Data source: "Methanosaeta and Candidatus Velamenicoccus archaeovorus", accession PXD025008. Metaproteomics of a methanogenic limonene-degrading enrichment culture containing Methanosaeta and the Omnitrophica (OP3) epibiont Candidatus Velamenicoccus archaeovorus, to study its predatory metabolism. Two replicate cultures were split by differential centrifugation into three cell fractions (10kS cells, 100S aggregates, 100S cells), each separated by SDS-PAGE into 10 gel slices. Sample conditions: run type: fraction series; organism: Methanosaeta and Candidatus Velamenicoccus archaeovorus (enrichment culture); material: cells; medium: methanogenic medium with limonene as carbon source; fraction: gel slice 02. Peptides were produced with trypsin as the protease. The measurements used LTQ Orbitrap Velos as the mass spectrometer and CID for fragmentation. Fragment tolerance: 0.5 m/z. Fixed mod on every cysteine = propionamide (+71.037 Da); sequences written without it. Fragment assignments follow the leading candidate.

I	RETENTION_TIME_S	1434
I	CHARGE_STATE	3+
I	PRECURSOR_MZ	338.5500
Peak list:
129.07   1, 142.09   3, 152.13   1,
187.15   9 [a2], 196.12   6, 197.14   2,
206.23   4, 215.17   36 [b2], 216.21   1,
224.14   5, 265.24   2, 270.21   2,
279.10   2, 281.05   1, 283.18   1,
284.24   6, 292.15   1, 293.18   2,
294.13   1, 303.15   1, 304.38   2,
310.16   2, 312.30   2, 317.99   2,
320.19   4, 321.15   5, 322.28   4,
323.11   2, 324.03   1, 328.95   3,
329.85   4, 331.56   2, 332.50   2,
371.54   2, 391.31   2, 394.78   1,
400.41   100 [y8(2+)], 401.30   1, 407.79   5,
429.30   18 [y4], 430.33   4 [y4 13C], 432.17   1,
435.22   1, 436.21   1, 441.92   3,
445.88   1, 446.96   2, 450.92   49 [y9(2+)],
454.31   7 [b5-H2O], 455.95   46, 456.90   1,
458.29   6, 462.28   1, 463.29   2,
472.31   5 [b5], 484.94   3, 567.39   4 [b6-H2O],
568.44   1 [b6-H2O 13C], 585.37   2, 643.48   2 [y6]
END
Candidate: LTGVTLPGKK
Estimated confidence: secure
Modifications: none | Calculated monoisotopic mass: 1012.6281 Da | Share of listed intensity explained: 60% | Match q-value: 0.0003 | Observed mass: 1012.628 Da